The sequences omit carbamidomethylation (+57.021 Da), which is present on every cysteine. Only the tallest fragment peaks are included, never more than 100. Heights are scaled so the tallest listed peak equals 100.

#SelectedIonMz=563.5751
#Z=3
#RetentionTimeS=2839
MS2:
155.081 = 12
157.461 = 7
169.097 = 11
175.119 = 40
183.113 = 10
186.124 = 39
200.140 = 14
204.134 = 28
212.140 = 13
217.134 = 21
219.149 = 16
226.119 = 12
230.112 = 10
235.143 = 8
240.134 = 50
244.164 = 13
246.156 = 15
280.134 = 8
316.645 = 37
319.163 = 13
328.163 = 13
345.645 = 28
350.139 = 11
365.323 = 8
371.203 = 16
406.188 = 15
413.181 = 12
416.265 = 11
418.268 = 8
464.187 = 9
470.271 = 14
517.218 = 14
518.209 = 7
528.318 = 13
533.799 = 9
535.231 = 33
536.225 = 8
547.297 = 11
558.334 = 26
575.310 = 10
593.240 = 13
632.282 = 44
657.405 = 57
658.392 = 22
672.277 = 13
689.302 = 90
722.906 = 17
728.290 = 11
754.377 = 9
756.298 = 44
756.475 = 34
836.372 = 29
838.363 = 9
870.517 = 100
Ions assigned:
y1 +R	175.119
y2 +A	246.156
y3 +C	406.188
y4 +E	535.231
y5 +P	632.282
y5++	316.645
y6 +G	689.302
y7 +F	836.372
b2 +GP	155.081
b5 +DGH	464.187
b6 +E	593.240
b7 +Y	756.298
y4-H2O	517.218
y4-NH3	518.209
y6-NH3	672.277
Leading candidate: GPDGHEYPFGPECAR
Reliability: 99%
Other contenders: none
Elemental formula: C73H101N21O24S | Precursor error: -0.8 ppm | Intensity explained: 36% | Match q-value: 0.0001 | From protein: Uncharacterized protein (Rmet_1413, Q1LNI0) | Residues: 47-61 | Protein's organism: Cupriavidus metallidurans | Precursor neutral mass: 1687.703 Da

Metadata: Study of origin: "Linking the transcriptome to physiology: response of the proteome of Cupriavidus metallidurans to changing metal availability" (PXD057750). organism=Cupriavidus metallidurans CH34. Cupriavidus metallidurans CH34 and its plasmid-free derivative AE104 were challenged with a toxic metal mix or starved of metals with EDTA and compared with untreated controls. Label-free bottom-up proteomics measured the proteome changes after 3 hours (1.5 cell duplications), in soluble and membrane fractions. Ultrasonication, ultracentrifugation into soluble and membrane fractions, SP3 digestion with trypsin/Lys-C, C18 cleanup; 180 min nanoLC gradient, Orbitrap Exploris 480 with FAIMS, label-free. The sample: medium: Tris-buffered mineral salt medium with sodium gluconate. Cleaved with trypsin. Acquisition details: instrument Orbitrap Exploris 480, fragmentation HCD.